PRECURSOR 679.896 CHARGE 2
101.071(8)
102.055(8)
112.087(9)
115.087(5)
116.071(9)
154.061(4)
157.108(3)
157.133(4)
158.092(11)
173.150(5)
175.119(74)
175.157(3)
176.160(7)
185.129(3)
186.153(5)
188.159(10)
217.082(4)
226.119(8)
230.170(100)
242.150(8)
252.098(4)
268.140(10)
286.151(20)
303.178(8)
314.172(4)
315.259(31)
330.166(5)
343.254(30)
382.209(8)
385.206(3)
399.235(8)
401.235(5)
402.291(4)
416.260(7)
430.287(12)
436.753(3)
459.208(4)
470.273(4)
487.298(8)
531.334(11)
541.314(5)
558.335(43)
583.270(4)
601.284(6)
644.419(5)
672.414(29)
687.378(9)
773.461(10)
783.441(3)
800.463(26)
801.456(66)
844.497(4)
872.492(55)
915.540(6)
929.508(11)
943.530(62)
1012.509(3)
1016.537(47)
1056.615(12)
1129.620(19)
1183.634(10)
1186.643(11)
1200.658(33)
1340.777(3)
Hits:
- [TMT6plex]-LSELEAALQR | 99%
Monoisotopic mass: 1357.7768 Da
Share of listed intensity explained: 81%
Cleavages seen: 9 of 9
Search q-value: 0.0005
Source protein: Keratin, type II cytoskeletal 8 (KRT8, P05787)
Species: Homo sapiens
Interpreted peaks: 101.071 [immonium Q] | 102.055 [immonium E] | 112.087 [immonium R-NH3] | 157.108 [y1-H2O] | 157.133 [internal AL-CO] | 158.092 [y1-NH3] | 175.119 [y1] | 185.129 [internal AL] | 217.082 [internal SE] | 230.170 [cleaved tag] | 242.150 [internal LQ] | 286.151 [y2-NH3] | 303.178 [y2] | 314.172 [internal LEA] | 315.259 [a1] | 330.166 [internal SEL] | 343.254 [b1] | 385.206 [internal LEAA] | 399.235 [y3-NH3] | 402.291 [a2] | 416.260 [y3] | 430.287 [b2] | 459.208 [internal SELE] | 470.273 [y4-NH3] | 487.298 [y4] | 531.334 [a3] | 541.314 [b3-H2O] | 558.335 [y5] | 644.419 [a4] | 672.414 [b4] | 687.378 [y6] | 773.461 [a5] | 783.441 [b5-H2O] | 800.463 [y7] | 801.456 [b5] | 844.497 [a6] | 872.492 [b6] | 915.540 [a7] | 929.508 [y8] | 943.530 [b7] | 1016.537 [y9] | 1056.615 [b8]

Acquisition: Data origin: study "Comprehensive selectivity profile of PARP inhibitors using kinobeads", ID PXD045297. Derived from Homo sapiens. The sample: material: lysate mix of HEK293, K-562, HepG2 cells and placenta; method: kinobeads pull-down, TMT labelled. Digested with trypsin.